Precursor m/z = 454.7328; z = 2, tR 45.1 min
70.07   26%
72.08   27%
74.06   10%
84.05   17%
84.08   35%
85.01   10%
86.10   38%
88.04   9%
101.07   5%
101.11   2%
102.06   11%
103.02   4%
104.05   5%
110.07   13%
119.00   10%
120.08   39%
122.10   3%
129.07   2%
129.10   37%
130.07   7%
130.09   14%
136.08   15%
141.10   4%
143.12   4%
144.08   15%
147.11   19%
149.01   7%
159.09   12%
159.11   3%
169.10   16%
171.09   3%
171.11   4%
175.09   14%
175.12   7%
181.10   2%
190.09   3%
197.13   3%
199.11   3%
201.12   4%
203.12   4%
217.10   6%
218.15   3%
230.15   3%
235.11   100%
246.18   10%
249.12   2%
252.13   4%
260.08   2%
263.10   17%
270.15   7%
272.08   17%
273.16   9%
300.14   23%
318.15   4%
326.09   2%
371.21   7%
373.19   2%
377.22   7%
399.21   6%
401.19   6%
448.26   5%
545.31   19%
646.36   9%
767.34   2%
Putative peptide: DFTPAMVK
Certainty: almost certain, 99%
Calculated mass: 907.4473 Da
Error: +4.1 ppm
Cleavages seen: 6 of 7
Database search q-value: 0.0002
Neutral mass: 907.451 Da
Order not fixed by the main ion series: D1-F2
Assignments: 70.07 = P immonium, 72.08 = V immonium, 74.06 = T immonium, 84.08 = K-NH3 immonium, 88.04 = a1, 101.11 = K immonium, 104.05 = M immonium, 120.08 = F immonium, 129.10 = y1-H2O, 130.09 = y1-NH3, 141.10 = internal PA-CO, 147.11 = y1, 169.10 = internal PA, 171.11 = internal TP-CO, 181.10 = internal TP-H2O, 199.11 = internal TP, 235.11 = a2, 246.18 = y2, 249.12 = internal FT, 252.13 = internal TPA-H2O, 263.10 = b2, 270.15 = internal TPA, 273.16 = y5++, 300.14 = internal PAM, 377.22 = y3, 399.21 = internal PAMV, 401.19 = internal TPAM, 448.26 = y4, 545.31 = y5, 646.36 = y6

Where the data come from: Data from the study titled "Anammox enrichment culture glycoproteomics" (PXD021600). Species in the dataset: Candidatus Kuenenia stuttgartensis and Candidatus Brocadia sapporoensis. The sample: material: enrichment culture biomass. Enzymatic digestion was performed using trypsin. Precursors were fragmented using HCD; instrument: Q Exactive.